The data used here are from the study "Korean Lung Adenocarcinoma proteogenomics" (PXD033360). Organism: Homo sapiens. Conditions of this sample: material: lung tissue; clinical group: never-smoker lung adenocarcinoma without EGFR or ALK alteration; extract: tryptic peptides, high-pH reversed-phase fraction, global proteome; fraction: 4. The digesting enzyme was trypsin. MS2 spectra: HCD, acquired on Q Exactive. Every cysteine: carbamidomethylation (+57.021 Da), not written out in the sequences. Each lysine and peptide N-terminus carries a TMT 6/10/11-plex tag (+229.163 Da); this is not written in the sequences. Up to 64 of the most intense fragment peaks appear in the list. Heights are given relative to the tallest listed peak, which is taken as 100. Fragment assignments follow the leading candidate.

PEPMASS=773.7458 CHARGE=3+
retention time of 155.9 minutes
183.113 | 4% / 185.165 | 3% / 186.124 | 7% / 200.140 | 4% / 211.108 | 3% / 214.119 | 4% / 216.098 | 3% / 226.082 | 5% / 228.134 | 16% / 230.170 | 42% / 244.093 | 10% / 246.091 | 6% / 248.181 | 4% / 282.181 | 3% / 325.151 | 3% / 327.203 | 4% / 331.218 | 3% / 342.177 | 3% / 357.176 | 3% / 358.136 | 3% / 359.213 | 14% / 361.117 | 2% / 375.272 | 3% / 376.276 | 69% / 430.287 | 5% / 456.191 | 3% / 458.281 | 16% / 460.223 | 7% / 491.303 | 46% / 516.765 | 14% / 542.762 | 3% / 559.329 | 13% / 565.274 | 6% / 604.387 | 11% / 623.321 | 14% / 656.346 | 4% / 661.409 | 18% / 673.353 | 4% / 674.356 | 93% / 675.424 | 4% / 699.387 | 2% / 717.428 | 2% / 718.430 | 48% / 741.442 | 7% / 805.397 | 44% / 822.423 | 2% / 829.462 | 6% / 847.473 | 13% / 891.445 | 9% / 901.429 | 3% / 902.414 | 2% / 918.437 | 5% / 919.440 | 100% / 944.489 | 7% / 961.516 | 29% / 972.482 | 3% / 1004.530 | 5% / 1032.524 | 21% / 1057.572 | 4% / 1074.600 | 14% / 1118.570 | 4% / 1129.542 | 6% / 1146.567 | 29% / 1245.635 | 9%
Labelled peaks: {"186.124": "internal NV-CO", "200.140": "internal NL-CO", "214.119": "internal NV", "216.098": "internal NE-CO", "226.082": "internal NE-H2O", "228.134": "internal NL", "230.170": "cleaved tag", "244.093": "internal NE", "246.091": "internal MN", "327.203": "internal LNV", "331.218": "a1", "342.177": "internal NLN", "357.176": "internal INE", "358.136": "internal NEGG", "359.213": "b1", "361.117": "internal DMN", "376.276": "y1", "430.287": "a2", "458.281": "b2", "491.303": "y2", "559.329": "b3", "604.387": "y3", "656.346": "b4-H2O", "661.409": "y4", "674.356": "b4", "718.430": "y5", "805.397": "b5", "829.462": "y6-H2O", "847.473": "y6", "891.445": "a6", "901.429": "b6-H2O", "902.414": "b6-NH3", "919.440": "b6", "944.489": "y7-NH3", "961.516": "y7", "1004.530": "a7", "1032.524": "b7", "1057.572": "y8-NH3", "1074.600": "y8", "1118.570": "a8", "1129.542": "b8-NH3", "1146.567": "b8", "1245.635": "b9"}
Match: EVTDMNLNVINEGGIDK
Certainty: almost certain, 99%
Not ruled out: none in contention
Modified residues: only the fixed ones
Elemental formula: C93[13C]8H169N23[15N]2O34S
Theoretical neutral mass: 2318.2194 Da
Intensity explained: 88%
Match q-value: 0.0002
Source protein: Protein Niban 2 (NIBAN2, Q96TA1)
Species: Homo sapiens
Stretches of unproven order: none